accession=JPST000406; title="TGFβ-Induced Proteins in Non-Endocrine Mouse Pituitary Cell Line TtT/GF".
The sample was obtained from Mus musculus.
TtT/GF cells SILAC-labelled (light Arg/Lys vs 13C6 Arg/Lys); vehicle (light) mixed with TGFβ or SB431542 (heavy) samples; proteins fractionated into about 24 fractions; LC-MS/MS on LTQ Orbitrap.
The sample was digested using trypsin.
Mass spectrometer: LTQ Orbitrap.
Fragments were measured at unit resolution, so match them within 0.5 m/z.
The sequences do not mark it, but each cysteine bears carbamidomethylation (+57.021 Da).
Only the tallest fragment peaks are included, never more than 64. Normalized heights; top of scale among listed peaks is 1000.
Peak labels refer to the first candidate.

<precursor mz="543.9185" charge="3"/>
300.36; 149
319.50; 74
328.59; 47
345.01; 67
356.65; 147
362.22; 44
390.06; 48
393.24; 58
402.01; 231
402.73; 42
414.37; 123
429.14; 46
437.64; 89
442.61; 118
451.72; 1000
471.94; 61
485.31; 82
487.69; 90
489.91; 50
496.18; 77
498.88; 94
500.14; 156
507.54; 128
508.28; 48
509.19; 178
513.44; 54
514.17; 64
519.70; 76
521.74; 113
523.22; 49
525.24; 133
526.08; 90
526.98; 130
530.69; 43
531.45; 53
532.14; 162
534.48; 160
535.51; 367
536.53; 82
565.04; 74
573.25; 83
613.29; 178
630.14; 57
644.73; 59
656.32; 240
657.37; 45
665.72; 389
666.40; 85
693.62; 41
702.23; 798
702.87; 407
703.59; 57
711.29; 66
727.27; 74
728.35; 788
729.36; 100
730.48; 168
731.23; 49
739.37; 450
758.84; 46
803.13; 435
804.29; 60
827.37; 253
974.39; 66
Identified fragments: b8++ 451.72, y7 728.35, b14++ 739.37, b7 803.13, b13++ 665.72, y8 827.37, b6 656.32, b7++ 402.01, y6 613.29, b9++ 509.19, b14-H2O++ 730.48, b9-H2O++ 500.14, y2 300.36, y5-NH3 525.24, y8++ 414.37, y7 13C 729.36, y9++ 487.69, b11++ 573.25, y4 485.31, b5 496.18, y9 974.39, b7 13C 804.29, b6 13C 657.37
Peptide call: HDAATCFVDAGNAFK[+6.0201], probability 99%
Modified residues: a heavy SILAC label on K15 | Elemental formula: C64[13C]6H102N20O23S | Mass error: -0.7 ppm | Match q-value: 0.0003 | Protein: Alpha-soluble NSF attachment protein (Napa, Q9DB05) | Residues: 79-93 | Taxon: Mus musculus | Order not fixed by the main ion series: H1-T5, A10-G11, N12-A13